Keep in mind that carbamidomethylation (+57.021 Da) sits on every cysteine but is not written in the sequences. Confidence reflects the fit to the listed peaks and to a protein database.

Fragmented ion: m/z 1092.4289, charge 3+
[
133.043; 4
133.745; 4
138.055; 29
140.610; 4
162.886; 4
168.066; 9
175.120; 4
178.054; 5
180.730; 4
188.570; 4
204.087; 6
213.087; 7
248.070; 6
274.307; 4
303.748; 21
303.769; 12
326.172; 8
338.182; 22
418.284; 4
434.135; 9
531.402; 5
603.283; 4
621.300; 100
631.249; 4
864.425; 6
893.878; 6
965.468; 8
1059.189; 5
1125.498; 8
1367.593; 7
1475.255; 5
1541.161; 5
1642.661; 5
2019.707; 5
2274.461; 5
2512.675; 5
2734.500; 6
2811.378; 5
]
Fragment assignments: none made
Peptide matches: not identified

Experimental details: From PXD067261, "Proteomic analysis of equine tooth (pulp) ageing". The sample originates from Equus caballus. Cleaved with trypsin. Acquisition instrument: Q Exactive HF.